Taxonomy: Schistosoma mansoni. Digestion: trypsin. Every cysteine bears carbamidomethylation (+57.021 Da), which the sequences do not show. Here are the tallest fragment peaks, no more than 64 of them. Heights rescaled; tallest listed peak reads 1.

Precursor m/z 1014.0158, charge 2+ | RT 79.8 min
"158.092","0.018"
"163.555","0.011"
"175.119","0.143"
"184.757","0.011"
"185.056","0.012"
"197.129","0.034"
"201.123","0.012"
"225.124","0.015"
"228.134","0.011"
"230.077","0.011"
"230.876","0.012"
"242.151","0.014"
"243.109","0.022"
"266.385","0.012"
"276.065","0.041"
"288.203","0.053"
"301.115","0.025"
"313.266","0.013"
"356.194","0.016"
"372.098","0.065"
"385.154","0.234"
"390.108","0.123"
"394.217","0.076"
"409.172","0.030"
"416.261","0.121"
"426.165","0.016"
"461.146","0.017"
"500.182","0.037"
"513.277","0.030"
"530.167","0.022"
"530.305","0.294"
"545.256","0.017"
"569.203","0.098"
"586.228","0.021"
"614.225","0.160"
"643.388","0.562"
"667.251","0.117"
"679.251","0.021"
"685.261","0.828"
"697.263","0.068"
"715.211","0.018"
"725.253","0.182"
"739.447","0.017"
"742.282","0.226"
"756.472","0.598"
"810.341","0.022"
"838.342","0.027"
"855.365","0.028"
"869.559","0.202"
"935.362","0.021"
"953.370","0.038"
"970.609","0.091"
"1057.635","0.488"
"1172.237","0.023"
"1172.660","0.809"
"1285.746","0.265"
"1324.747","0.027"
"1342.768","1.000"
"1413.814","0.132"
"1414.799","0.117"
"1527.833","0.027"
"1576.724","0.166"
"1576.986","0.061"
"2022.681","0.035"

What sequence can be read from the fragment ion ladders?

A neutral mass of 2026.017 Da follows from the precursor at m/z 1014.0158 with charge 2+.

Reading the y ions from the C-terminus, with water plus a proton (19.018) as the start:
y1 175.119: +156.101 = R
y2 288.203: +113.084 = L/I
y3 416.261: +128.058 = Q
y4 530.305: +114.044 = N
y5 643.388: +113.083 = L/I
y6 756.472: +113.084 = L/I
y7 869.559: +113.087 = L/I
y8 970.609: +101.050 = T
y9 1057.635: +87.026 = S
y10 1172.660: +115.025 = D
y11 1285.746: +113.086 = L/I
y12 1342.768: +57.022 = G
y13 1413.814: +71.046 = A
The gap from the last y ion to the whole peptide (MH+) is 613.21, which corresponds to an unread stretch

b series from the N-terminal end, starting value H+ (1.007):
b 225.124: +224.117 = an unread stretch
b 385.154: +160.030 = C(+57.02)
b 500.182: +115.028 = D
b 614.225: +114.043 = N
b 685.261: +71.036 = A
b 742.282: +57.021 = G
b 855.365: +113.083 = L/I

Partial sequence: [224.117]CDNAGLDSTLLLNQLR. I and L are not distinguished.

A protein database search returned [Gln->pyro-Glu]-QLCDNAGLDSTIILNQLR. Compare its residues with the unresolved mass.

[Gln->pyro-Glu]-QL weighs 224.116, for the gap of 224.117.
Total: 2026.015 Da calculated, 2026.017 Da from the precursor.

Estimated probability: 99%
Ion assignments: 158.092 -> y1-NH3, 175.119 -> y1, 197.129 -> a2, 225.124 -> b2, 228.134 -> LN internal, 230.077 -> DN internal, 242.151 -> QL internal, 243.109 -> NQ internal, 276.065 -> CD internal, 288.203 -> y2, 301.115 -> DNA internal, 356.194 -> LNQ internal, 385.154 -> b3, 390.108 -> CDN internal, 416.261 -> y3, 461.146 -> CDNA internal, 500.182 -> b4, 513.277 -> y4-NH3, 530.305 -> y4, 586.228 -> a5, 614.225 -> b5, 643.388 -> y5, 667.251 -> b6-H2O, 685.261 -> b6, 725.253 -> b7-NH3, 739.447 -> y6-NH3, 742.282 -> b7, 756.472 -> y6, 838.342 -> b8-NH3, 855.365 -> b8, 869.559 -> y7, 953.370 -> b9-NH3, 970.609 -> y8, 1057.635 -> y9, 1172.660 -> y10, 1285.746 -> y11, 1324.747 -> y12-H2O, 1342.768 -> y12, 1413.814 -> y13, 1527.833 -> y14